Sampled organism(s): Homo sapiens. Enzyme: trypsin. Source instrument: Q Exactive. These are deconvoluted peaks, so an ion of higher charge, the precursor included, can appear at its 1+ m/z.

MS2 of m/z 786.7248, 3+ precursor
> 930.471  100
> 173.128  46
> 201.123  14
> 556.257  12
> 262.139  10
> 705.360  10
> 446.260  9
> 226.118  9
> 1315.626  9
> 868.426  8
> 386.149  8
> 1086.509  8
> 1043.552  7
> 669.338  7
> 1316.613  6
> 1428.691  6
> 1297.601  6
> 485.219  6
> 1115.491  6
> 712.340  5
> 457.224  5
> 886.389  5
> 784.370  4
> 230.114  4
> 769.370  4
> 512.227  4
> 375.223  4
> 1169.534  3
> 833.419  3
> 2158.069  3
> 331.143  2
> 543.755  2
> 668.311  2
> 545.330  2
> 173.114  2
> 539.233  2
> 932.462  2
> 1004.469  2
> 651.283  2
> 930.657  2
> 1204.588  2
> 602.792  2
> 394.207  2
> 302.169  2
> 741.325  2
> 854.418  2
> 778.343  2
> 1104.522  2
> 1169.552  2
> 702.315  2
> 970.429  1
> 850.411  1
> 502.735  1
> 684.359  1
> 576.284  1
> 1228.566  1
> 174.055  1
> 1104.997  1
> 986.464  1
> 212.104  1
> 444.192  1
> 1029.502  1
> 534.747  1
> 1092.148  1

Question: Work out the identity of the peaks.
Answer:
ion	m/z
y2	262.14
y3	375.22
y4	446.26
y5	545.33
y6	705.36
y7	833.42
y8	930.47
y9	1043.55
b2	201.12
b3	302.17
b6	712.34
b7	769.37
b8	868.43
b9	1086.51
b9++	543.76
b12	1428.69
y8-NH3++	457.22
b4-H2O	444.19
b9-H2O++	534.75
b10-H2O	1169.53
b11-H2O	1297.60
a2	173.13
int TQ-H2O	212.10
int PQ	226.12
int TQ	230.11
int C[Carbamidomethyl]VA	331.14
int PQC[Carbamidomethyl]	386.15
int PQC[Carbamidomethyl]V	485.22
int TC[Carbamidomethyl]IH	512.23
int PQC[Carbamidomethyl]VA	556.26
int PQC[Carbamidomethyl]VAI	669.34

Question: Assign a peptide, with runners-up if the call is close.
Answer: SITC[Carbamidomethyl]IHGVW[Dioxidation]TQLPQC[Carbamidomethyl]VAIDK, fairly confident, 90%